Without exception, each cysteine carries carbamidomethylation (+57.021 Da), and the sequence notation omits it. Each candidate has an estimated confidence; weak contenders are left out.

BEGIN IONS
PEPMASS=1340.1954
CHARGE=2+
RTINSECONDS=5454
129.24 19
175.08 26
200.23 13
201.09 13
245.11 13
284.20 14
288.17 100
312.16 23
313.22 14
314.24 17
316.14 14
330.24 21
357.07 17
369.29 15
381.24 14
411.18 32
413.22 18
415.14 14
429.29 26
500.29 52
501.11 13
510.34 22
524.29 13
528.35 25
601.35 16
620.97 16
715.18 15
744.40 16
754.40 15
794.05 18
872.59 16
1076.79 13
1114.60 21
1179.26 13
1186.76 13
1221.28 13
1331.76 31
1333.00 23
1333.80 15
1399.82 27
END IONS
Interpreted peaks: y1 175.08, y2 288.17, b3-H2O 312.16, b3 330.24, b4-H2O 411.18, b4 429.29, y4 500.29, y4 isotope 501.11, b5-H2O 510.34, b5 528.35, y5 601.35, y8 872.59, y20^2 1076.79, y10 1114.60, y13 1399.82
Candidates, best first: {"LDTVVLSTQHADGIDLEGTLTPDIR": 0.90}
Modifications: none | Precursor error: -0.0 ppm | Explained intensity: 52% | Bonds covered: 10 of 24 | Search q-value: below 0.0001 | Taxon: Mycolicibacterium smegmatis | Residues the ladder does not order: L1-T3, L6-D12, G13-D15, L16-E17, G18-L20, P22-D23

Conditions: The sample under study is from Mycolicibacterium smegmatis. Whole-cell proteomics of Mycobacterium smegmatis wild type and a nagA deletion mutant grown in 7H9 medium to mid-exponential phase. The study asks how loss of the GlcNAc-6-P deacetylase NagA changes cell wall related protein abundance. Conditions of this sample: material: whole cells; medium: Middlebrook 7H9; time: mid-exponential phase (OD600 0.8); genotype: wild type. For digestion, trypsin was used. What were the spectra measured on? Orbitrap Fusion. Low-resolution MS/MS; allow 0.5 m/z on fragment masses.